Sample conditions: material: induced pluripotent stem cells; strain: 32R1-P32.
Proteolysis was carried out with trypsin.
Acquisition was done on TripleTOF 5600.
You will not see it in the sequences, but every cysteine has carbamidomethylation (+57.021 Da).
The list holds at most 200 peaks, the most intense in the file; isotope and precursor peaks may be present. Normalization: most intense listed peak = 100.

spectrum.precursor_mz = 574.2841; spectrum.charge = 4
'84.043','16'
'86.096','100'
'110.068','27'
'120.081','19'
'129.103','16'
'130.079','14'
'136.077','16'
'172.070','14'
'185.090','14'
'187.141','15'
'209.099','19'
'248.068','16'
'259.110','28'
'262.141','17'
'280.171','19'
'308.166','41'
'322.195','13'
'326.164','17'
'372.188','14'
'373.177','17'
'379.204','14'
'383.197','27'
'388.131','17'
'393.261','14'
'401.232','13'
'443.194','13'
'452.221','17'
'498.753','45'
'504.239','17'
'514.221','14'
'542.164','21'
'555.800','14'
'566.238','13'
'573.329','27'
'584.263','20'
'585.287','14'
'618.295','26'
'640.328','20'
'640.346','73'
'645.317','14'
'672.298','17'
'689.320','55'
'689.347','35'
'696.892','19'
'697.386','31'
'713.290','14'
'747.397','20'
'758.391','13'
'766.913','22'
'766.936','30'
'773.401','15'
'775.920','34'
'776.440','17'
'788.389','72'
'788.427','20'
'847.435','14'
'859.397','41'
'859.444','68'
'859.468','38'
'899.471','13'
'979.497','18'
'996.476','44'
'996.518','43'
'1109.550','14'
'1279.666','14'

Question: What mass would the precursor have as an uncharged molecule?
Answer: The calculation (m/z − 1.00728) × 4 returns 2293.107 Da.

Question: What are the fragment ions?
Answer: 262.141 = y2; 504.239 = y4; 618.295 = y5; 689.320 = y6; 788.389 = y7; 996.476 = y9; 498.753 = y9++; 1109.550 = y10; 1279.666 = y12; 640.346 = y12++; 696.892 = y13++; 747.397 = y14++; 775.920 = y15++; 383.197 = b4; 584.263 = b6; 129.103 = y1-H2O; 372.188 = y3-H2O; 373.177 = y3-NH3; 672.298 = y6-NH3; 766.913 = y15-H2O++; 847.435 = y16-NH3++; 308.166 = b3-H2O; 84.043 = a1; 185.090 = a2; 172.070 = int. GN; 248.068 = int. SC; 86.096 = immonium L/I

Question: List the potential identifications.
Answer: (-17.03)-QTIGNSCGTIGLIHAVANNQDK
Probability correct: 0.99

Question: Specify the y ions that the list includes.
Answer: y2, y4, y5, y6, y7, y9, y10, y12, y13, y14 and y15.